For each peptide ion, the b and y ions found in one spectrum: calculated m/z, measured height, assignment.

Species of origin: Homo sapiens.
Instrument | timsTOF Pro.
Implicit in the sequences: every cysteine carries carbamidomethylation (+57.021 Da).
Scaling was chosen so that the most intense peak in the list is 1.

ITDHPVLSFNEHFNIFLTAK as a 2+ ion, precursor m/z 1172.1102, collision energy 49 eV
467.225 / 0.343 "b4"
579.350 / 1.000 "y5"
863.462 / 0.441 "b8"
953.545 / 0.539 "y8"
1090.604 / 0.350 "y9"
1480.758 / 0.364 "y12"

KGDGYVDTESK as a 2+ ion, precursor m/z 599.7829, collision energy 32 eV
464.235 / 0.705 "y4"
521.235 / 0.628 "b5"
579.262 / 0.943 "y5"
678.330 / 0.533 "y6"
836.378 / 0.524 "b8"
898.415 / 0.914 "y8"
965.421 / 1.000 "b9"
1013.442 / 0.457 "y9"
1052.453 / 0.190 "b10"
1070.464 / 0.638 "y10"

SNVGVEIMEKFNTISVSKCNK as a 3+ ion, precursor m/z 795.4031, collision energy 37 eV
261.156 / 0.659 "y2"
457.241 / 0.420 "b5"
468.253 / 0.403 "y8 2+"
518.776 / 1.000 "y9 2+"
549.281 / 0.426 "y4"
586.283 / 0.386 "b6"
699.367 / 0.790 "b7"
713.380 / 0.466 "y12 2+"
725.356 / 0.608 "b13 2+"
777.901 / 0.528 "y13 2+"
781.898 / 0.312 "b14 2+"
822.414 / 0.511 "y7"
843.421 / 0.517 "y14 2+"
899.963 / 0.347 "y15 2+"
918.464 / 0.182 "b17 2+"
935.498 / 0.852 "y8"
964.484 / 0.500 "y16 2+"
982.512 / 0.472 "b18 2+"
1014.019 / 0.892 "y17 2+"
1042.529 / 0.472 "y18 2+"
1062.527 / 0.114 "b19 2+"
1119.548 / 0.977 "b20 2+"

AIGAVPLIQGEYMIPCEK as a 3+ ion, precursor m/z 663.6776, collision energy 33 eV
276.155 / 1.000 "y2"
313.187 / 0.913 "b4"
436.186 / 0.374 "y3"
533.239 / 0.809 "y4"
622.392 / 0.861 "b7"
646.323 / 0.843 "y5"
735.476 / 0.626 "b8"
789.389 / 0.861 "y13 2+"
838.923 / 0.722 "y14 2+"
940.427 / 0.461 "y7"
1126.491 / 0.965 "y9"
1254.549 / 0.687 "y10"

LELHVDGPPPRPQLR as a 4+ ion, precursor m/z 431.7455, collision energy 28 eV
383.738 / 0.258 "y6 2+"
416.262 / 0.399 "y3"
432.264 / 0.228 "y7 2+"
480.791 / 0.492 "y8 2+"
493.277 / 0.147 "b4"
509.301 / 1.000 "y9 2+"
513.314 / 0.469 "y4"
566.815 / 0.297 "y10 2+"
592.345 / 0.276 "b5"
616.349 / 0.976 "y11 2+"
669.415 / 0.216 "y5"
684.878 / 0.330 "y12 2+"
764.394 / 0.330 "b7"
766.468 / 0.108 "y6"
863.521 / 0.384 "y7"
1132.622 / 0.177 "y10"

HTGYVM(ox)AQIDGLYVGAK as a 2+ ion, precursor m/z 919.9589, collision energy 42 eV
239.114 / 0.959 "b2"
374.240 / 0.687 "y4"
537.303 / 0.959 "y5"
558.267 / 0.879 "b5"
705.302 / 0.565 "b6"
707.409 / 0.798 "y7"
904.398 / 0.455 "b8"
935.520 / 0.565 "y9"
1017.482 / 0.091 "b9"
1063.578 / 0.798 "y10"
1132.509 / 0.354 "b10"
1302.615 / 0.576 "b12"
1380.719 / 1.000 "y13"

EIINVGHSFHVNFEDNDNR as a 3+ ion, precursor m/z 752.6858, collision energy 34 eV
243.134 / 0.177 "b2"
289.162 / 0.075 "y2"
356.218 / 0.287 "b3"
404.189 / 0.031 "y3"
425.725 / 0.047 "b8 2+"
455.188 / 0.037 "y7 2+"
470.261 / 0.325 "b4"
499.259 / 0.006 "b9 2+"
512.210 / 0.138 "y8 2+"
518.232 / 0.229 "y4"
561.744 / 0.059 "y9 2+"
567.788 / 0.428 "b10 2+"
569.329 / 0.254 "b5"
617.322 / 0.232 "b11 2+"
626.351 / 0.032 "b6"
630.274 / 0.119 "y10 2+"
633.259 / 0.294 "y5"
674.344 / 0.154 "b12 2+"
703.808 / 0.061 "y11 2+"
747.324 / 0.298 "y12 2+"
747.878 / 0.089 "b13 2+"
762.301 / 0.343 "y6"
763.410 / 0.087 "b7"
812.399 / 0.071 "b14 2+"
815.853 / 0.249 "y13 2+"
844.364 / 1.000 "y14 2+"
850.442 / 0.119 "b8"
869.913 / 0.060 "b15 2+"
893.898 / 0.332 "y15 2+"
909.370 / 0.340 "y7"
926.934 / 0.029 "b16 2+"
950.920 / 0.385 "y16 2+"
984.448 / 0.130 "b17 2+"
997.510 / 0.098 "b9"
1007.462 / 0.605 "y17 2+"
1023.413 / 0.590 "y8"
1041.469 / 0.031 "b18 2+"
1064.004 / 0.019 "y18 2+"
1122.481 / 0.232 "y9"
1134.569 / 0.116 "b10"
1233.637 / 0.052 "b11"
1259.540 / 0.101 "y10"
1347.680 / 0.021 "b12"
1406.608 / 0.059 "y11"
1493.640 / 0.006 "y12"
1687.721 / 0.032 "y14"

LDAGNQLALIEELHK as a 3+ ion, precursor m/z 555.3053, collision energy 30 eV
284.172 / 0.636 "y2"
397.256 / 0.455 "y3"
526.298 / 0.386 "y4"
533.319 / 0.631 "y9 2+"
599.278 / 0.364 "b6"
655.341 / 1.000 "y5"
682.880 / 0.716 "y12 2+"
712.362 / 0.222 "b7"
768.425 / 0.364 "y6"
783.400 / 0.216 "b8"
881.509 / 0.591 "y7"
952.546 / 0.358 "y8"

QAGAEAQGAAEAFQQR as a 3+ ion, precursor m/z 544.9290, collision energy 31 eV
303.178 / 0.852 "y2"
389.696 / 0.799 "y6 2+"
431.236 / 0.493 "y3"
457.204 / 0.569 "b5"
578.305 / 0.278 "y4"
649.342 / 0.387 "y5"
713.321 / 0.172 "b8"
778.384 / 1.000 "y6"
784.358 / 0.043 "b9"
849.421 / 0.268 "y7"
855.396 / 0.220 "b10"
920.458 / 0.488 "y8"
977.480 / 0.225 "y9"
984.438 / 0.397 "b11"
1055.475 / 0.206 "b12"

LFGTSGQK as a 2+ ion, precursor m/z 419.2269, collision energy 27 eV
332.193 / 0.452 "y3"
419.225 / 0.766 "y4"
419.229 / 0.564 "b4"
520.273 / 0.524 "y5"
577.294 / 0.839 "y6"
724.362 / 1.000 "y7"